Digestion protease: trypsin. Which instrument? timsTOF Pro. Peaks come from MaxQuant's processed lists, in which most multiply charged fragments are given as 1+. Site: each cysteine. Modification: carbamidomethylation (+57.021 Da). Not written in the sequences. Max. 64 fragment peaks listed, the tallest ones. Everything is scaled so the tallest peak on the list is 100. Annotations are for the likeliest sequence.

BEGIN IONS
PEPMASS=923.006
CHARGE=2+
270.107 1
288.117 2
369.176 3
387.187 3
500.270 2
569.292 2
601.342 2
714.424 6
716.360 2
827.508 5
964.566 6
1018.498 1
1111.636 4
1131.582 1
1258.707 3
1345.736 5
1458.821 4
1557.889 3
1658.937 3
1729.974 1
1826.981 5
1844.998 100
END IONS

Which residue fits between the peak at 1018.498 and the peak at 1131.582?
The residue mass of leucine or isoleucine (L/I) is 113.084, which matches the gap of 113.084.

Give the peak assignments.
601.342 is y6, 714.424 is y7, 827.508 is y8, 964.566 is y9, 1111.636 is y10, 1258.707 is y11, 1345.736 is y12, 1458.821 is y13, 1557.889 is y14, 1658.937 is y15, 1729.974 is y16, 288.117 is b3, 387.187 is b4, 500.270 is b5, 1018.498 is b9, 1131.582 is b10, 270.107 is b3-H2O, 369.176 is b4-H2O, 569.292 is b6-H2O, 716.360 is b7-H2O, 1844.998 is parent

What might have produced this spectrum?
DATVLSFFHILNGAALR
Estimated confidence: 99%